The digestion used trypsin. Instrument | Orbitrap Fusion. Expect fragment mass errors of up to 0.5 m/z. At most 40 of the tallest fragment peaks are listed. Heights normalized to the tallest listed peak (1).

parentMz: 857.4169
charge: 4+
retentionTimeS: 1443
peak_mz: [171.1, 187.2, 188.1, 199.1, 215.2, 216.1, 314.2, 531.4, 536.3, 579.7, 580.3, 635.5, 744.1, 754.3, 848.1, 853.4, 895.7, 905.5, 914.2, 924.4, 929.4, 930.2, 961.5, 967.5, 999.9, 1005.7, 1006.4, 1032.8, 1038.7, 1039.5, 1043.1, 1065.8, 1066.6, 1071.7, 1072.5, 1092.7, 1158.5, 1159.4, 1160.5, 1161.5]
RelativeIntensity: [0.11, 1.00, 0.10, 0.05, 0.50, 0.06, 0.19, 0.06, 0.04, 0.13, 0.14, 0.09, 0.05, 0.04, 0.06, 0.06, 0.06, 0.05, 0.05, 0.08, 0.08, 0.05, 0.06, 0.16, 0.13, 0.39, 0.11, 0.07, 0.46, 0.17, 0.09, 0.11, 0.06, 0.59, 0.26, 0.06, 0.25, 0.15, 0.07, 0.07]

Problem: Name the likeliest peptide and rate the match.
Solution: TIVVDNTSFEHVEEDPQTVQPHAVEYVTSR (99%)

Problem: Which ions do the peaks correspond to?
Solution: a2 = 187.2, b2 = 215.2, b3 = 314.2, y9 2+ = 531.4, y10 2+ = 579.7, y13 2+ = 744.1, y6 = 754.3, y7 = 853.4, y23 3+ = 895.7, y16 2+ = 914.2, y8 = 924.4, y25 3+ = 967.5, y26 3+ = 1005.7, y27 3+ = 1038.7, y18 2+ = 1043.1, y28-H2O 3+ or y28-NH3 3+ = 1065.8, y19 2+ = 1092.7, y10 = 1158.5, y10 13C = 1159.4, y20 2+ = 1161.5

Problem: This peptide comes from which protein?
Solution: Regulatory protein zeste (prod, Q7JNE1, Drosophila melanogaster), residues 201 to 230.